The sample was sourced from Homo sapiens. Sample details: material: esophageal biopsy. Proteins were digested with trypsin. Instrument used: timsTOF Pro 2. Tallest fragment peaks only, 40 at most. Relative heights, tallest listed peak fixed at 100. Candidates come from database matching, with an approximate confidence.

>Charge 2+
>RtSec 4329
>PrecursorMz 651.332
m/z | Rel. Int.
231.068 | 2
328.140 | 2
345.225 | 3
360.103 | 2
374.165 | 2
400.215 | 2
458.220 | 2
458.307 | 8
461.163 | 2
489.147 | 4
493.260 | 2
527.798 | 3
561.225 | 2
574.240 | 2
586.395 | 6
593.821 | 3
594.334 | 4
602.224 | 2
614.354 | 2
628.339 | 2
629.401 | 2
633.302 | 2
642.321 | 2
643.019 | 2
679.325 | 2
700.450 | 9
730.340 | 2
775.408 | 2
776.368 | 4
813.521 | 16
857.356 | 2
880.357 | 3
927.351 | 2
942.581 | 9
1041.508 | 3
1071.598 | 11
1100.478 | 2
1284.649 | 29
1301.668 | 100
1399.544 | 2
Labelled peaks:
345.225  y3+ +LGR
458.307  y4+ +L
586.395  y5+ +K
700.450  y6+ +N
813.521  y7+ +L
942.581  y8+ +E
1071.598  y9+ +E
593.821  y10++ +D
360.103  b3+ +N(deam)DE
489.147  b4+ +E
602.224  b5+ +L
527.798  y9-NH3++
642.321  precursor-H2O++
1301.668  precursor+
Proposed peptides:
  N(deam)DEELNKLLGR	0.99
Modified residues: deamidation on N1; Monoisotopic mass: 1300.6623 Da; Intensity explained: 69%; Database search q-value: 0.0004; Measured neutral mass: 1300.649 Da